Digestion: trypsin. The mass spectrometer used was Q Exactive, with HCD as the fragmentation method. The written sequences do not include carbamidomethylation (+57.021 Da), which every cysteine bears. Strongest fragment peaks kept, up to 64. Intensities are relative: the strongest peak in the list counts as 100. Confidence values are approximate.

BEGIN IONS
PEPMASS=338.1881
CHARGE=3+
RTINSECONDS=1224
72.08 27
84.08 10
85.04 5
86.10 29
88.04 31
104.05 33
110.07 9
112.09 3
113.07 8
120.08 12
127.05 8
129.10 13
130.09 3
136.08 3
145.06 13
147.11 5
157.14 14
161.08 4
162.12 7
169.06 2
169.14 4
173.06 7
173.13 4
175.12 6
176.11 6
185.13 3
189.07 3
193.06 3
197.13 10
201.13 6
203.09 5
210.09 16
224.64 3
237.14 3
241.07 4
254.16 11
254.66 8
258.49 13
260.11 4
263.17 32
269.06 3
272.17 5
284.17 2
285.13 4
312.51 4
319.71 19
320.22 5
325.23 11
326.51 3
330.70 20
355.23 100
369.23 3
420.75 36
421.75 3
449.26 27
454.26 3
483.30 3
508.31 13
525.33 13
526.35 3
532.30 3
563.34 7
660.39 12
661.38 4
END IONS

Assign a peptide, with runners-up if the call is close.
* DGMALPRPR 99%

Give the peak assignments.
{"y_6^2+": 355.23, "y_7^2+": 420.75, "imm M": 104.05, "y_4^2+": 263.17, "a_1": 88.04, "imm L/I": 86.10, "y_8^2+": 449.26, "y_5^2+": 319.71, "internal AL-CO": 157.14, "a_2": 145.06, "y_4-NH3": 508.31, "y_4": 525.33, "y_2-H2O": 254.16, "y_4-NH3^2+": 254.66, "b_2": 173.06, "y_1": 175.12, "internal MA": 203.09, "y_2": 272.17, "internal GM-CO": 161.08, "internal GMA": 260.11, "internal GM": 189.07, "internal AL": 185.13, "imm R-NH3": 112.09}

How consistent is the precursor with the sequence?
Theoretical m/z 338.1834; mass error +13.9 ppm.